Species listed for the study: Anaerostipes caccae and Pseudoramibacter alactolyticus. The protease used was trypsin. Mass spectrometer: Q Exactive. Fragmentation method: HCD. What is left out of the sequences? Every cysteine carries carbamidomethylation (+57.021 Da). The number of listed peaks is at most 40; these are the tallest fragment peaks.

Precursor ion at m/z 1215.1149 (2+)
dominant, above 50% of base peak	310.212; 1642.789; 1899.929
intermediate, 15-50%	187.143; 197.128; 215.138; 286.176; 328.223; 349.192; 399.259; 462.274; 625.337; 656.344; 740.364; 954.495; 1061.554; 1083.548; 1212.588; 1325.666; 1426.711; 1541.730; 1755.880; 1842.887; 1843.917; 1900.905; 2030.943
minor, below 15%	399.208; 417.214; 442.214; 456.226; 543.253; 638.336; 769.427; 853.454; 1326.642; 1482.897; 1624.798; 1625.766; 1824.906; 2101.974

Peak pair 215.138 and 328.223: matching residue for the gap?
A difference of 113.085 is observed; it matches leucine or isoleucine (L/I), residue mass 113.084.

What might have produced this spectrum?
1) ITIAMGSITDTIEETIDYLMAK, probability 99%

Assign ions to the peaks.
187.143 = a2; 197.128 = b2-H2O; 215.138 = b2; 286.176 = int TIA; 310.212 = b3-H2O; 328.223 = b3; 349.192 = y3; 399.259 = b4; 417.214 = int TIAM; 462.274 = y4; 625.337 = y5; 656.344 = b7-H2O; 740.364 = y6; 769.427 = b8-H2O; 853.454 = y7; 954.495 = y8; 1083.548 = y9; 1212.588 = y10; 1325.666 = y11; 1426.711 = y12; 1541.730 = y13; 1624.798 = y14-H2O; 1625.766 = y14-NH3; 1642.789 = y14; 1755.880 = y15; 1824.906 = y16-H2O; 1842.887 = y16; 1899.929 = y17; 2030.943 = y18; 2101.974 = y19

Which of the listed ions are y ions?
y3, y4, y5, y6, y7, y8, y9, y10, y11, y12, y13, y14, y15, y16, y17, y18 and y19.

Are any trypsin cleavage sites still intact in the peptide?
The peptide contains none.

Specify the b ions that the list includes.
b2, b3 and b4.

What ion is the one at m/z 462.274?
For m/z 462.274, the assignment is y4: the last 4 residues (LMAK), charge 1+.